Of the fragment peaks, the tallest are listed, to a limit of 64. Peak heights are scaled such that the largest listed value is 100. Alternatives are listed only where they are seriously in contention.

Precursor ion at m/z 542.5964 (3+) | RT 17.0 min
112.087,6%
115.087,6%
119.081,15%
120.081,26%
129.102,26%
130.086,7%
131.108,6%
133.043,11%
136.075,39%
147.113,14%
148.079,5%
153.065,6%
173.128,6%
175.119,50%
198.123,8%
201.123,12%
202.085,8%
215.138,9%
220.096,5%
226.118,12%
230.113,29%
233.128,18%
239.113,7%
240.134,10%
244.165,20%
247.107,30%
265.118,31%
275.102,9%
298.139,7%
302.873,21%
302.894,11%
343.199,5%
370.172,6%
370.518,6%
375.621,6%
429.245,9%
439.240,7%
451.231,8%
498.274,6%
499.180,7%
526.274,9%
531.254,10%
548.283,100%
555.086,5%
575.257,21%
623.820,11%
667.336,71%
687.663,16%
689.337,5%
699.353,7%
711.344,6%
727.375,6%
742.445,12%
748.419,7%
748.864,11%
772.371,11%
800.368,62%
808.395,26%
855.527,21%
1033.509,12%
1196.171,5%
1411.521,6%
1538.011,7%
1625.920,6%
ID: EYSGRPQPYPFER
Confidence: confident, 99%
Close rivals: -
Modifications: none
Theoretical neutral mass: 1624.7634 Da
Precursor mass error: +2.4 ppm
Explained intensity: 53%
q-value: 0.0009
Source protein: Mitochondrial coenzyme A transporter SLC25A42 (Slc25a42, Q8R0Y8)
Residues: 217-229
Organism: Mus musculus
Measured neutral mass: 1624.767 Da
Fragment ions:
548.283  y4
667.336  y11 2+
800.368  b7-H2O
175.119  y1
136.075  imm. Y
265.118  a2
120.081  imm. F
808.395  y6
575.257  b5-H2O
226.118  y3 2+
1033.509  y8
623.820  y10 2+
748.864  y12 2+
531.254  y4-NH3
275.102  b2-H2O
451.231  y3
439.240  GRPQ internal
711.344  y5
112.087  imm. R-NH3

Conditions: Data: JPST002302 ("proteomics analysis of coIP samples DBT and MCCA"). Sample species: Mus musculus. Sample conditions: treatment: IgG control pull-down. Proteins were subjected to digestion with trypsin. Spectra were acquired by HCD fragmentation; the instrument was Q Exactive.